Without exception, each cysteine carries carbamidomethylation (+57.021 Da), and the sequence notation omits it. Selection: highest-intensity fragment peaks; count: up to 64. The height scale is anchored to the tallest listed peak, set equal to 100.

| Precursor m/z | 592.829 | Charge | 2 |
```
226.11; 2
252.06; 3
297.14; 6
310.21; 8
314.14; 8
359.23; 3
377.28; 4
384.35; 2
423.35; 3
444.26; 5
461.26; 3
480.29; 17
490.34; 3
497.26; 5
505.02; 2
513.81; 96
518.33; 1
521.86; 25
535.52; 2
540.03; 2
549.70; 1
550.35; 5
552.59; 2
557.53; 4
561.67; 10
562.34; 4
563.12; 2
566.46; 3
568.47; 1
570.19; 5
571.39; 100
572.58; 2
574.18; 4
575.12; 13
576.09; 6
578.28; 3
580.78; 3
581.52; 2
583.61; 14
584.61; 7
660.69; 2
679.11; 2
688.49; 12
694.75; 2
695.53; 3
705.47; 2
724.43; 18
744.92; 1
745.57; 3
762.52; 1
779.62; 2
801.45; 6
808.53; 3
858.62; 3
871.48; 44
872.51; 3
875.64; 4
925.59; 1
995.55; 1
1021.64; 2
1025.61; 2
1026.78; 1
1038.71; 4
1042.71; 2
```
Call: AAK(+43.01)FMLGLYK (prob. 0.90)
Modified residues: carbamylation on K3
Molecular formula: C56H89N13O13S
Calculated monoisotopic mass: 1183.6424 Da
Bonds covered: 7 of 9
Protein match: Succinate--CoA ligase [ADP-forming] subunit beta (sucC, P80886)
Position in protein: 177-186
Precursor neutral mass: 1183.643 Da
Stretches of unproven order: M5-L6
Ion assignments:
310.21: y2
423.35: y3
480.29: y4
724.43: y6
871.48: y7
1042.71: y8
521.86: y8^2
314.14: b3
461.26: b4
705.47: b6
875.64: b8
1038.71: b9
1025.61: y8-NH3
297.14: b3-NH3
444.26: b4-NH3
688.49: b6-NH3
583.61: precursor-H2O^2
872.51: y7 isotope
1026.78: y8-NH3 isotope

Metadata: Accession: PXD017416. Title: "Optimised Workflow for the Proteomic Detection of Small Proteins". Sample: Bacillus subtilis subsp. subtilis str. 168. The digest was prepared with trypsin. Precursors were fragmented using CID. The fragment scans are low resolution (about ±0.5 m/z).